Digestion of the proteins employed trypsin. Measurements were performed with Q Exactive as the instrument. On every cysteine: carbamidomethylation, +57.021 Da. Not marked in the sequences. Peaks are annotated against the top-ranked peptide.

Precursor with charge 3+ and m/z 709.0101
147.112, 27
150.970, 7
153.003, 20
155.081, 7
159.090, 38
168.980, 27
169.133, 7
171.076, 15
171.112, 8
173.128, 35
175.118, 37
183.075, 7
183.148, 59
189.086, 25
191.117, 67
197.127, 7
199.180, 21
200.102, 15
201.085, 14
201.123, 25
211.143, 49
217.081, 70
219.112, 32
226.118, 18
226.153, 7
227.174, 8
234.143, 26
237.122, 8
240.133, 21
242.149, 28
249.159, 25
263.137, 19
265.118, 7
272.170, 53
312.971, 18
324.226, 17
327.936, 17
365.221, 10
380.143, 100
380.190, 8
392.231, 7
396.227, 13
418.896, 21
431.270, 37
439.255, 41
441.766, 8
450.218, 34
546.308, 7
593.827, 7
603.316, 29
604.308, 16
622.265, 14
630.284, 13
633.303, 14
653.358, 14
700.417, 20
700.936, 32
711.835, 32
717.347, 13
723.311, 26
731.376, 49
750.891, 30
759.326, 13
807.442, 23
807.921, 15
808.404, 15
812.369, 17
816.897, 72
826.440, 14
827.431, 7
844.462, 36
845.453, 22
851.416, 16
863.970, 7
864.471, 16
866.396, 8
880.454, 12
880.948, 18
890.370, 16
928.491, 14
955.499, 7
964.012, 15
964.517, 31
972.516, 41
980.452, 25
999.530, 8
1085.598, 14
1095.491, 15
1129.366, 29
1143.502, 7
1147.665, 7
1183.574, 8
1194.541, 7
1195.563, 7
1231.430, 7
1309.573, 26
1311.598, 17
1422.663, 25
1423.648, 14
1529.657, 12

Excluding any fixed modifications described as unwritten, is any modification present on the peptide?
Yes; deamidation on N15.

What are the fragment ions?
147.112 is y1+ +K, 234.143 is y2+ +S, 450.218 is y4+ +SE, 622.265 is y6+ +GN[+0.9840], 723.311 is y7+ +T, 851.416 is y8+ +K, 980.452 is y9+ +E, 1095.491 is y10+ +D, 1194.541 is y11+ +V, 1309.573 is y12+ +D, 1422.663 is y13+ +L, 711.835 is y13++, 816.897 is y15++ +PL, 217.081 is b2+ +TD, 380.143 is b3+ +Y, 189.086 is a2+, 324.226 is internal IPL, 439.255 is internal PLLD

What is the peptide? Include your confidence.
#1 TDYIPLLDVDEKTGN[+0.9840]SESK (prob. 0.98)

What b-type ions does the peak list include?
b2 and b3.

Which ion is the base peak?
m/z 380.143, ion b3+, the first 3 residues (TDY), charge 1+.

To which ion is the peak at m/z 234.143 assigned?
You are looking at y2+ at m/z 234.143, which corresponds to the last 2 residues (SK), charge 1+.

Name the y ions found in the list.
y1, y2, y4, y6, y7, y8, y9, y10, y11, y12, y13 and y15.